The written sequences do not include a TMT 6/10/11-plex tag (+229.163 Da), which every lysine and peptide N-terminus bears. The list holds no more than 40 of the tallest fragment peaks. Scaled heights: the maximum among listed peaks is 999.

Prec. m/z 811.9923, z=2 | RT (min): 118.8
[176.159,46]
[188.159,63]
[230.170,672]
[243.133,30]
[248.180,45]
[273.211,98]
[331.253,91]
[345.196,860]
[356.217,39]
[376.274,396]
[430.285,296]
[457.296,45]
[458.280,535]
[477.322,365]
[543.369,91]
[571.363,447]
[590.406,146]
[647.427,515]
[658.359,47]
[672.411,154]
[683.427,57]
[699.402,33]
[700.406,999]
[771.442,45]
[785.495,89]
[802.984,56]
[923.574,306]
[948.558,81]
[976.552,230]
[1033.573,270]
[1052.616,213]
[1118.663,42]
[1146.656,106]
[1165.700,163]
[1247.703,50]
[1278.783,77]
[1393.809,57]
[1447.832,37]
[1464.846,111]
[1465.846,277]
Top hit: DILELYGLTK
Match confidence: high, 99%
Molecular formula: C70[13C]8H129N13[15N]2O21
Calculated mass: 1621.9697 Da
Error: +0.2 ppm
Share of listed intensity explained: 86%
Cleavages seen: 8 of 9
Protein match: Tetratricopeptide repeat protein 19 homolog, mitochondrial (Ttc19, Q8SYD0)
Position in protein: 222-231
Organism: Drosophila melanogaster
Measured neutral mass: 1621.970 Da
Stretches of unproven order: L5-Y6
Matched peaks:
376.274,y(1)+ +K
477.322,y(2)+ +T
590.406,y(3)+ +L
647.427,y(4)+ +G
923.574,y(6)+ +LY
1052.616,y(7)+ +E
1165.700,y(8)+ +L
1278.783,y(9)+ +I
345.196,b(1)+ +D
458.280,b(2)+ +I
571.363,b(3)+ +L
700.406,b(4)+ +E
976.552,b(6)+ +LY
1033.573,b(7)+ +G
1146.656,b(8)+ +L
1247.703,b(9)+ +T
430.285,a(2)+
543.369,a(3)+
672.411,a(4)+
948.558,a(6)+
1118.663,a(8)+
802.984,prec-H2O++
243.133,int LE
356.217,int ILE
230.170,tag ion

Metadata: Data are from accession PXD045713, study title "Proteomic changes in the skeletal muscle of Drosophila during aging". The sample under study is from Drosophila melanogaster. Recorded for this sample: run type: fraction series; strain: w1118; material: thorax (skeletal muscle), male; mixed conditions: age 1 week and 8 weeks; fraction: 4. Digestion of the proteins employed trypsin. Acquisition details: instrument Orbitrap Fusion, fragmentation HCD.